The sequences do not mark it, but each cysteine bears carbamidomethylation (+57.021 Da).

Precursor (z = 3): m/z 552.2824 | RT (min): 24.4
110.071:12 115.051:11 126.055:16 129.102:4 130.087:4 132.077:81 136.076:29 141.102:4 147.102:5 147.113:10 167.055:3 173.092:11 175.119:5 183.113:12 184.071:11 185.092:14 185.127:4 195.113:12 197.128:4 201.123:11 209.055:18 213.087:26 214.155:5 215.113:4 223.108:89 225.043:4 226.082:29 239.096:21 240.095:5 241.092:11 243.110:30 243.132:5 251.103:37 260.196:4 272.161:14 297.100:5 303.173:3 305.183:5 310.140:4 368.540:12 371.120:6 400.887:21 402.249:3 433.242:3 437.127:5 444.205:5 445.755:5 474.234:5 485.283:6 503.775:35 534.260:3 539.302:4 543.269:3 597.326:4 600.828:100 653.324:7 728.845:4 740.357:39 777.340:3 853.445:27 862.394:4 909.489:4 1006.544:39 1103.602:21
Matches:
* NQPDPPPAEGLHVQR - 99%
Chemical formula: C71H111N23O23
Share of listed intensity explained: 31%
Cleavages seen: 9 of 14
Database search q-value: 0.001
Protein match: Heme binding protein 2 (Os01g0210500, A0A8J8XXQ4)
Location: 121-135
Taxon: Oryza sativa
Neutral mass: 1653.825 Da
Order taken from the database: N1-Q2, P3-D4, A8-L11
Ions assigned:
110.071 12 imm H
115.051 11 ?
126.055 16 ?
129.102 4 ?
130.087 4 ?
132.077 81 ?
136.076 29 ?
141.102 4 ?
147.102 5 ?
147.113 10 ?
167.055 3 ?
173.092 11 ?
175.119 5 y1
183.113 12 ?
184.071 11 ?
185.092 14 ?
185.127 4 ?
195.113 12 ?
197.128 4 ?
201.123 11 ?
209.055 18 ?
213.087 26 ?
214.155 5 ?
215.113 4 a2
223.108 89 ?
225.043 4 ?
226.082 29 b2-NH3
239.096 21 ?
240.095 5 ?
241.092 11 ?
243.110 30 b2
243.132 5 ?
251.103 37 ?
260.196 4 ?
272.161 14 ?
297.100 5 ?
303.173 3 y2
305.183 5 ?
310.140 4 int. PDP
368.540 12 ?
371.120 6 ?
400.887 21 ?
402.249 3 y3
433.242 3 ?
437.127 5 ?
444.205 5 ?
445.755 5 ?
474.234 5 ?
485.283 6 ?
503.775 35 y9^2
534.260 3 ?
539.302 4 y4
543.269 3 ?
597.326 4 ?
600.828 100 y11^2
653.324 7 ?
728.845 4 ?
740.357 39 ?
777.340 3 ?
853.445 27 ?
862.394 4 ?
909.489 4 y8
1006.544 39 y9
1103.602 21 y10

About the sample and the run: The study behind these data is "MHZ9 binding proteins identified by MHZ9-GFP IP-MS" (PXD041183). The sample originates from Oryza sativa. Conditions of this sample: material: etiolated seedlings; treatment: ethylene; dose: 10 μL/L; time: 8 h ethylene, 2-day-old seedlings; extract: GFP-Trap immunoprecipitation. Proteolytic enzyme: trypsin. Note that the instrument was Q Exactive.